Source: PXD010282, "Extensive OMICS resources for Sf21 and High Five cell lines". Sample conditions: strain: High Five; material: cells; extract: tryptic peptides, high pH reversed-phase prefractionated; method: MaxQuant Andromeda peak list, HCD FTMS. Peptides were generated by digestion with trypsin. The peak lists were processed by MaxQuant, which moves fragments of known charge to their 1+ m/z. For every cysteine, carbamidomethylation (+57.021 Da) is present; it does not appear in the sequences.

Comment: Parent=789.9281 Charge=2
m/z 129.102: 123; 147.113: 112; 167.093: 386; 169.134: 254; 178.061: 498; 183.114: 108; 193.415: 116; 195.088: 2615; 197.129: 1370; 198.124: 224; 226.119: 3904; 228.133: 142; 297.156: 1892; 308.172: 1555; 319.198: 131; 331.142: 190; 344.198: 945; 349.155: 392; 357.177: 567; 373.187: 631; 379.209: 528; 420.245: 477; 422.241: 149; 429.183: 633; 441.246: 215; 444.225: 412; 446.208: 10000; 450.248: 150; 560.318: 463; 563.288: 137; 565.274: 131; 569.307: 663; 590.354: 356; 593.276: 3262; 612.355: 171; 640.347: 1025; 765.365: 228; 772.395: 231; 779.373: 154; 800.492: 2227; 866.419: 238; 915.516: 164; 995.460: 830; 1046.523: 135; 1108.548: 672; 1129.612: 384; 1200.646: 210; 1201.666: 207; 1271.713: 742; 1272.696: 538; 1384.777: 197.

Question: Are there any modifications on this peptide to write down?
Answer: No, nothing to report.

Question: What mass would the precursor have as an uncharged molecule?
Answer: M = (m/z − 1.00728) × 2 = 1577.842 Da.

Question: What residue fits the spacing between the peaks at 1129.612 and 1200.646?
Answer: For a gap of 71.034, the match is alanine (A), with residue mass 71.037.

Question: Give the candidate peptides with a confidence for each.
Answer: GHLAADVDPLGITTAK, 99%

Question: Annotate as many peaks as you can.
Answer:
ion	m/z
y1-H2O	129.102
y1	147.113
a2	167.093
b2	195.088
b3	308.172
y3	319.198
internal-AADV	357.177
b4	379.209
y4	420.245
b5	450.248
b6	565.274
y6	590.354
b8	779.373
y8	800.492
y9	915.516
b11	1046.523
y11	1129.612
y12	1200.646
y14	1384.777

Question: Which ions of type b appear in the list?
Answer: b2, b3, b4, b5, b6, b8 and b11.

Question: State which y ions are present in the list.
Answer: y1, y3, y4, y6, y8, y9, y11, y12 and y14.

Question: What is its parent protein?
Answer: 2-oxoglutarate dehydrogenase complex component E1 (LOC113495459, A0A7E5VNT6, Trichoplusia ni), residues 149 to 164.

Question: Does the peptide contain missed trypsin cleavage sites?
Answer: None present.